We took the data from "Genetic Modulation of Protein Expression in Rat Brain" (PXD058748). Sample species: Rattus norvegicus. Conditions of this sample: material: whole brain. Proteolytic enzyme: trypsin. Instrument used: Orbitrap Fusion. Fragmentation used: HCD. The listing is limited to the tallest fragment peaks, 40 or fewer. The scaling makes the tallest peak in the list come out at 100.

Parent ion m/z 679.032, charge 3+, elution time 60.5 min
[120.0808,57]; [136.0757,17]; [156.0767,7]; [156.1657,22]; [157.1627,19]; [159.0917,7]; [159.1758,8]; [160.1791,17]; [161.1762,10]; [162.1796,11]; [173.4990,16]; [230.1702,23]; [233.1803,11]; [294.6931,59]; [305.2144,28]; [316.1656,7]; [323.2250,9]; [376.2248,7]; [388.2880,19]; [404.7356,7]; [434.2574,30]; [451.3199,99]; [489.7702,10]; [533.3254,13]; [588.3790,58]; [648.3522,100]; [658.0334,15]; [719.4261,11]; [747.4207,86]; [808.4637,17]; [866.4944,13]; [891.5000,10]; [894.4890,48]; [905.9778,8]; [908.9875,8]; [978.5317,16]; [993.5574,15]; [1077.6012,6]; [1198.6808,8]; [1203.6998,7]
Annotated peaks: y1 at 451.3199, y2 at 588.3790, y2++ at 294.6931, y3++ at 376.2248, y4 at 808.4637, y4++ at 404.7356, b1 at 434.2574, b2 at 533.3254, b3 at 648.3522, b4 at 747.4207, b5 at 894.4890, b6 at 993.5574, y5-CH4SO at 891.5000, y6-CH4SO at 978.5317, y7-CH4SO at 1077.6012, a4 at 719.4261, a5 at 866.4944, imm. F at 120.0808, imm. Y at 136.0757, tag ion at 305.2144
Candidate: [TMTpro]-EVDVFVSM[Oxidation]GYHK[TMTpro], confident
Formula: C80[13C]14H145N17[15N]4O26S; Calculated monoisotopic mass: 2034.0741 Da; Bonds covered: 10 of 11; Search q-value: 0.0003; Taxon: Rattus norvegicus; Residues the ladder does not order: S7-M8